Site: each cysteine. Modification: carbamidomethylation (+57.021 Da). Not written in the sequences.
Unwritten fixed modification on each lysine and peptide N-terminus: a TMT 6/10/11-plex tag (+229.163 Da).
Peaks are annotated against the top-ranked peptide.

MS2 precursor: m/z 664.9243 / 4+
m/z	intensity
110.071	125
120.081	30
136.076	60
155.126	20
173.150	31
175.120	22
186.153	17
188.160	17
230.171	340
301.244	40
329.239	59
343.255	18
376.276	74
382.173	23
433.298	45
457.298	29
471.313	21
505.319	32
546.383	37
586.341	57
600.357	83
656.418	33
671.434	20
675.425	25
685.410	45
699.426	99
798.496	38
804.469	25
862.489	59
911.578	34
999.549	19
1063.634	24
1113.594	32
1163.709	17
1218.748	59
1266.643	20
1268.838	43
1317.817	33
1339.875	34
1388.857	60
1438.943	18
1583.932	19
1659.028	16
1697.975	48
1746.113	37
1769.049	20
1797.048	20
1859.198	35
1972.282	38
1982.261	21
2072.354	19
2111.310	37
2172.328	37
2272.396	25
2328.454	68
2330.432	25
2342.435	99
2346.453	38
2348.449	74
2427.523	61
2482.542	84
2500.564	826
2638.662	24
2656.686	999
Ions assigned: y1 +K (376.276), y2 +G (433.298), y3 +L (546.383), y4 +E (675.425), y5 +E (804.469), y7 +GK (1218.748), y8 +V (1317.817), y9 +A (1388.857), y10 +K (1746.113), y11 +L (1859.198), y12 +L (1972.282), y15 +QEV (2328.454), b1 +V (329.239), b2 +Q (457.298), b3 +E (586.341), b4 +V (685.410), b5 +L (798.496), b6 +L (911.578), b7 +K (1268.838), b8 +A (1339.875), b9 +V (1438.943), b12 +GKE (1982.261), b13 +E (2111.310), a1 (301.244), parent (2656.686), intact tag (230.171)
Top candidate: VQEVLLKAVGKEELGK
Assignment confidence: 0.99
Modified residues: only the fixed ones | Elemental formula: C110[13C]16H218N24[15N]4O32 | Monoisotopic mass: 2655.6710 Da | Mass error: -1.1 ppm | Share of listed intensity explained: 51% | Bonds covered: 14 of 15 | Protein match: Hypoxia up-regulated protein 1 (HYOU1, Q9Y4L1) | Position in protein: 392-407 | Taxon: Homo sapiens

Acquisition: The sample was taken from Homo sapiens. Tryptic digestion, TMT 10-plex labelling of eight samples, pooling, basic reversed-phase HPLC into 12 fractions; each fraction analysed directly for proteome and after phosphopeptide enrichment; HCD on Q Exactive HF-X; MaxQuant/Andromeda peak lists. Recorded for this sample: strain: iPSC line with NKX2-1 GFP and SFTPC tdTomato reporters; material: iPSC-derived alveolar epithelial type 2 cells; genotype: doxycycline-inducible KRAS G12D in AAVS1; extract: whole proteome; tmt mix: doxycycline vs vehicle. The sample was digested using trypsin. Instrument: Q Exactive HF-X. Multiply charged fragments may be listed at their singly charged m/z, since the data were charge-deconvoluted.